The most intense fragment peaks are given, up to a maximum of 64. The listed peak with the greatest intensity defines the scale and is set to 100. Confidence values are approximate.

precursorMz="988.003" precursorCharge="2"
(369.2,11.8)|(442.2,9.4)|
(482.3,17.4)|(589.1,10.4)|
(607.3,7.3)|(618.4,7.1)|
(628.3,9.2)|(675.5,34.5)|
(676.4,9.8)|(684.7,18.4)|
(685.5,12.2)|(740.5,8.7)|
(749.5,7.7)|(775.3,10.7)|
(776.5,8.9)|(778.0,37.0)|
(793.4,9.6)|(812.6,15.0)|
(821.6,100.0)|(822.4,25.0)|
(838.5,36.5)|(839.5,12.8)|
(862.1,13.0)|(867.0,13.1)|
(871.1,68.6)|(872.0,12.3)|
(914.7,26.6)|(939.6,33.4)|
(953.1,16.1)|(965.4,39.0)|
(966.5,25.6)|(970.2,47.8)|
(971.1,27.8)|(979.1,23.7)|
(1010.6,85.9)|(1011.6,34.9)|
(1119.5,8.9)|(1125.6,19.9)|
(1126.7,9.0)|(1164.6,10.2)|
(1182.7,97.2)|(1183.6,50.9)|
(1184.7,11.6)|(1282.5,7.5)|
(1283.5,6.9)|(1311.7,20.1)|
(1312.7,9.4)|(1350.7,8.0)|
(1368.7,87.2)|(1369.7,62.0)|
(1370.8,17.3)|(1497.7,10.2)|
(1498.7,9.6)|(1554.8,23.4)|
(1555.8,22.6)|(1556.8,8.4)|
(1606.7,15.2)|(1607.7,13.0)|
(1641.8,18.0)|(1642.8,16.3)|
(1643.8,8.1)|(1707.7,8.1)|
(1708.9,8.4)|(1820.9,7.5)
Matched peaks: y3+ = 369.2, y4+ = 482.3, y5+ = 618.4, y6+ = 675.5, y7+ = 838.5, y8+ = 939.6, y9+ = 1010.6, y10+ = 1125.6, y11+ = 1182.7, y12+ = 1311.7, y13+ = 1368.7, y14+ = 1497.7, y14++ = 749.5, y15+ = 1554.8, y15++ = 778.0, y16+ = 1641.8, y16++ = 821.6, y17++ = 871.1, y18++ = 914.7, b6+ = 607.3, b8+ = 793.4, b10+ = 965.4, b16+ = 1606.7, b17+ = 1707.7, b18+ = 1820.9, y11-H2O+ = 1164.6, y13-H2O+ = 1350.7, y14-H2O++ = 740.5, y16-H2O++ = 812.6, y17-H2O++ = 862.1, b6-H2O+ = 589.1, b8-H2O+ = 775.3, b12-H2O+ = 1119.5, b13-H2O+ = 1282.5, precursor-H2O++ = 979.1, y6+ isotope = 676.4, y7+ isotope = 839.5, b10+ isotope = 966.5, y9+ isotope = 1011.6, y10+ isotope = 1126.7, y11+ isotope = 1183.6, y12+ isotope = 1312.7, y13+ isotope = 1369.7, y14+ isotope = 1498.7, y15+ isotope = 1555.8, b16+ isotope = 1607.7, y16+ isotope = 1642.8, b17+ isotope = 1708.9
Top hit: FSVSGEGEGDATYGK(+8)LTLK(+8)
Reliability: 99%
Elemental formula: C74[13C]12H135N17[15N]4O31
Calculated mass: 1973.9917 Da
Cleavages seen: 18 of 18
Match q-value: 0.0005
Taxon: Aequorea victoria
Precursor neutral mass: 1973.991 Da
Residues the ladder does not order: none

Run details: This one is from Homo sapiens. Sample details: strain: 293T; material: cell lysate; extract: streptavidin affinity purification. Digest: trypsin. The measurements were made on LTQ Orbitrap Velos. The fragment scans are low resolution (about ±0.5 m/z).